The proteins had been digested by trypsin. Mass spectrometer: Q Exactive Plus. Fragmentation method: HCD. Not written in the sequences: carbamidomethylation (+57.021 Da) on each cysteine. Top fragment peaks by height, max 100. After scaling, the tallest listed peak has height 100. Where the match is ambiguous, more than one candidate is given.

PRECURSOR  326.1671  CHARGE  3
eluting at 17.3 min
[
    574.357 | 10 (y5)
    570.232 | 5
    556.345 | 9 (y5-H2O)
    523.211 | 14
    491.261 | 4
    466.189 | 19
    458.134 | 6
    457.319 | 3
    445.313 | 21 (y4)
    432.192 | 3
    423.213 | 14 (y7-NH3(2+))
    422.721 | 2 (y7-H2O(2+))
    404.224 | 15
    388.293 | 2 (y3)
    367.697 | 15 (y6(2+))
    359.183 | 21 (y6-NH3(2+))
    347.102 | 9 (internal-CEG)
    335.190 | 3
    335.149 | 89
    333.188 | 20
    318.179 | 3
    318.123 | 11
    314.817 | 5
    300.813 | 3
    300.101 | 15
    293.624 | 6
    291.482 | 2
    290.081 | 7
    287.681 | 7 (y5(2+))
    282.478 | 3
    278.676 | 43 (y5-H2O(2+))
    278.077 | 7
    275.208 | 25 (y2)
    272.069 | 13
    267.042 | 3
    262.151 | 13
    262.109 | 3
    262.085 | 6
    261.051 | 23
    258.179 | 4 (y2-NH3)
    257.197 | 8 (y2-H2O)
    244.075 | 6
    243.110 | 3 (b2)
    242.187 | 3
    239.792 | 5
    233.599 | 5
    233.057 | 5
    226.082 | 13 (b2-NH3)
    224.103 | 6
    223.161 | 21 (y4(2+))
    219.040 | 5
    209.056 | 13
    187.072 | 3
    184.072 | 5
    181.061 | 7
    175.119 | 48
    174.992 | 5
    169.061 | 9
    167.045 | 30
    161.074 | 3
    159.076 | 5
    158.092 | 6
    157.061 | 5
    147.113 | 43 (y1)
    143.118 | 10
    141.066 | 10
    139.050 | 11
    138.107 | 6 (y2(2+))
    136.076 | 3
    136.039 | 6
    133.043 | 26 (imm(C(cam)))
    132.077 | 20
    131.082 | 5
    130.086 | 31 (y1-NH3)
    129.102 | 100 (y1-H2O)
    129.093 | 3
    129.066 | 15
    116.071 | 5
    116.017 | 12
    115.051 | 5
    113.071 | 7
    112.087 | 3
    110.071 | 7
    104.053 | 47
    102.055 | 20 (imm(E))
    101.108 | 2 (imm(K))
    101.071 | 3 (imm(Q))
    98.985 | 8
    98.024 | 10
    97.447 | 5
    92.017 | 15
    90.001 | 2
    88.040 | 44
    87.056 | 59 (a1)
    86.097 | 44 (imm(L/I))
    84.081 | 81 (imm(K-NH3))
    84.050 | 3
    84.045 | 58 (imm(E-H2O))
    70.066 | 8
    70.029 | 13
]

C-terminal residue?
Lysine [K].

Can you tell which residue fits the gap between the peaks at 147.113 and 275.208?
For a gap of 128.095, the match is lysine (K), with residue mass 128.095.

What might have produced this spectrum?
NQCEGIKK (99%)

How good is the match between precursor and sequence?
The calculated m/z comes out at 326.1675, for an error of -1.3 ppm.

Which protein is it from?
Exportin-1 (Xpo1, Q6P5F9), residues 97 to 104.